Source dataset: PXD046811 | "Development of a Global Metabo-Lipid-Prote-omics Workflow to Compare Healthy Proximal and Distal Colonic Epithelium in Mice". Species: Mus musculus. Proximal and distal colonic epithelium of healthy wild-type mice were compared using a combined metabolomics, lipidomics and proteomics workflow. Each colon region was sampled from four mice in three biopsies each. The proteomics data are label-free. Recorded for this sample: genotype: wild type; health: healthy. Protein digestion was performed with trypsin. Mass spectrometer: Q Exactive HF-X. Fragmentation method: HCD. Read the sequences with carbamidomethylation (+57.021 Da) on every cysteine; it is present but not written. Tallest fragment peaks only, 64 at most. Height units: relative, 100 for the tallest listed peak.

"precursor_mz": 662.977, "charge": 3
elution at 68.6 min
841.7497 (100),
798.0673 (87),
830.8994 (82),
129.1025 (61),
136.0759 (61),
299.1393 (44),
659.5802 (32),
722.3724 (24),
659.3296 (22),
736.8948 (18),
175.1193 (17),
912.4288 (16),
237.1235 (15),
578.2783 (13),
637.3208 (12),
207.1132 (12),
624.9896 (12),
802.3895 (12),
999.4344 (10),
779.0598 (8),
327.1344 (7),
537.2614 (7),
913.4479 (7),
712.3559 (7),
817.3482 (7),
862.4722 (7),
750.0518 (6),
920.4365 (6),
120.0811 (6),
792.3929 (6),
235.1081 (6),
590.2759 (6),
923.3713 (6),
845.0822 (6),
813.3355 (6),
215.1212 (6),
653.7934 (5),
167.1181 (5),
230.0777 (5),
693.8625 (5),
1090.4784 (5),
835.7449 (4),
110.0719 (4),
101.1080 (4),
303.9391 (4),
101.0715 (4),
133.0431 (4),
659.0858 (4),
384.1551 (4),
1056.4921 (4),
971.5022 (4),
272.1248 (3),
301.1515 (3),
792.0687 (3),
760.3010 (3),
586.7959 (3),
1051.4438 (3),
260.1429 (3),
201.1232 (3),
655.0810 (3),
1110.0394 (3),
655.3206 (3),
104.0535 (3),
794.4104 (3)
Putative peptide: YYGCGLTVPERLENCR
ID confidence: near certain
Mods: only the fixed ones
Monoisotopic mass: 1985.9088 Da
Backbone bonds with an ion: 9 of 15
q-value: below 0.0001
Protein match: Arsenite methyltransferase (As3mt, Q91WU5)
Protein's organism: Mus musculus
Neutral mass: 1985.909 Da
Peak identities:
133.0431,imm(C(cam))
136.0759,imm(Y)
175.1193,y1
299.1393,a2
327.1344,b2
384.1551,b3
537.2614,y8(2+)
578.2783,y9-NH3(2+)
586.7959,y9(2+)
637.3208,y10(2+)
693.8625,y11(2+)
722.3724,y12(2+)
802.3895,y13(2+)
830.8994,y14(2+)
912.4288,y15(2+)
1056.4921,y8-NH3